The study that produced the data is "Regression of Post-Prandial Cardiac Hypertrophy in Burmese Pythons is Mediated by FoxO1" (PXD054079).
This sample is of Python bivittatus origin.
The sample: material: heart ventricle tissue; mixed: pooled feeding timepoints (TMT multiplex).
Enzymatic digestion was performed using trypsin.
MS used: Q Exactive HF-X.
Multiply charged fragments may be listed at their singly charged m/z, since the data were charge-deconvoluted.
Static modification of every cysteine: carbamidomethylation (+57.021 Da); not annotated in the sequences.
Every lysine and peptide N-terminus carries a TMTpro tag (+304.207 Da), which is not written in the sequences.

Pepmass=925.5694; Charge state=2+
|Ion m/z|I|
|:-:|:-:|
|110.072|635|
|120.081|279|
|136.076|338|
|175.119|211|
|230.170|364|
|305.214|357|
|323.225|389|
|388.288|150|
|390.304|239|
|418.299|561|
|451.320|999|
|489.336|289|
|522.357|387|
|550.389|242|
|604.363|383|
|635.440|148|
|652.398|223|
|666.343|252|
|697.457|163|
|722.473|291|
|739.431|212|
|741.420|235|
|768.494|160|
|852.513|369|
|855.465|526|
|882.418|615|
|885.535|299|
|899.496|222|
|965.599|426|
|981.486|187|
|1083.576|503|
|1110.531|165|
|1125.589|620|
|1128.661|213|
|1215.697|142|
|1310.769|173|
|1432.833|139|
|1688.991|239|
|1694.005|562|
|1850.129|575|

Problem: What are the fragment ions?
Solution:
y1 +K 451.320
y2 +A 522.357
y3 +I 635.440
y4 +S 722.473
y5 +Y 885.535
y10 1432.833
b1 +I 418.299
b2 +A 489.336
b3 +Y 652.398
b4 +S 739.431
b5 +L 852.513
b6 +L 965.599
b7 +Y 1128.661
b8 +S 1215.697
b9-H2O 1310.769
a1 390.304
prec 1850.129
immonium Y 136.076
tag ion 305.214

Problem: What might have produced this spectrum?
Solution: IAYSLLYSIAK [confident, 99%]

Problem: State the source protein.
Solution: Malate dehydrogenase (MDH1, A0A9F2R429), residues 16 to 26.

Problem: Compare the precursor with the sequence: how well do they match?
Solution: theoretical_mz=925.5678; error=+1.7 ppm.

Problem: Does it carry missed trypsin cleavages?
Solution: No site was missed.